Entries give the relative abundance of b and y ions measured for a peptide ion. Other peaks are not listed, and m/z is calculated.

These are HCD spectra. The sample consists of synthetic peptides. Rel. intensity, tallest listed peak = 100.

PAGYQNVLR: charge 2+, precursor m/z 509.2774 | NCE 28
169.097/51 [b2]  175.119/11 [y1]  226.119/19 [b3]  288.203/8 [y2]  315.190/1 [y5++]
387.271/4 [y3]  389.182/8 [b4]  396.722/2 [y6++]  425.233/2 [y7++]  460.751/6 [y8++]
501.314/15 [y4]  517.241/5 [b5]  629.373/27 [y5]  631.283/1 [b6]  730.352/3 [b7]
792.436/12 [y6]  843.436/2 [b8]  849.458/100 [y7]  920.495/62 [y8]

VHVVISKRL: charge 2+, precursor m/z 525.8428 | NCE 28
132.102/2 [y1]  237.135/86 [b2]  336.203/42 [b3]  435.271/13 [b4]  476.309/50 [y8++]
503.330/10 [y4]  548.355/4 [b5]  616.414/21 [y5]  715.482/59 [y6]  814.551/100 [y7]

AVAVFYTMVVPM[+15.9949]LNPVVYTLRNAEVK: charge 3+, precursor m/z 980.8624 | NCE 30
147.113/4 [y1]  171.113/18 [b2]  242.150/49 [b3]  246.181/7 [y2]  341.218/20 [b4]
446.261/1 [y4]  488.287/7 [b5]  560.304/2 [y5]  651.350/4 [b6]  694.898/2 [y12++]
716.405/2 [y6]  751.920/1 [y13++]  752.398/7 [b7]  829.489/2 [y7]  883.438/8 [b8]
930.506/100 [y16++]  980.040/25 [y17++]  982.507/4 [b9]  1029.574/13 [y18++]  1093.600/12 [y9]
1095.095/8 [y19++]  1145.619/12 [y20++]  1192.668/8 [y10]  1227.150/5 [y21++]  1300.684/4 [y22++]
1388.790/26 [y12]  1502.833/6 [y13]  1615.917/3 [y14]  1860.005/5 [y16]

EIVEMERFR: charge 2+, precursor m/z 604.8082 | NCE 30
175.119/100 [y1]  243.134/88 [b2]  322.187/30 [y2]  342.202/9 [b3]  369.689/56 [y5++]
471.245/15 [b4]  478.288/35 [y3]  483.745/44 [y7++]  540.287/89 [y8++]  738.372/12 [y5]
867.414/31 [y6]  887.429/15 [b7]  966.483/41 [y7]  1034.498/29 [b8]

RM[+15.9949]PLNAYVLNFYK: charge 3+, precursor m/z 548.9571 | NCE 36
147.113/30 [y1]  152.576/2 [b2++]  201.102/2 [b3++]  257.644/7 [b4++]  304.144/72 [b2]
310.176/55 [y2]  314.665/12 [b5++]  350.184/28 [b6++]  431.716/2 [b7++]  457.245/37 [y3]
514.281/31 [b4]  571.287/49 [y4]  628.324/84 [b5]  668.348/3 [b11++]  671.364/39 [y11++]
684.372/89 [y5]  699.361/100 [b6]  783.440/67 [y6]  862.424/32 [b7]  946.503/16 [y7]
961.492/3 [b8]  1017.540/3 [y8]

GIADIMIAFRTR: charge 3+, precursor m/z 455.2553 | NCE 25
171.113/8 [b2]  175.119/1 [y1]  242.150/1 [b3]  276.167/1 [y2]  325.690/1 [y5++]
357.177/1 [b4]  382.232/1 [y6++]  447.753/5 [y7++]  470.261/1 [b5]  504.295/13 [y8++]
561.808/18 [y9++]  579.336/1 [y4]  597.327/100 [y10++]  650.373/1 [y5]  653.869/1 [y11++]
763.457/1 [y6]  894.498/1 [y7]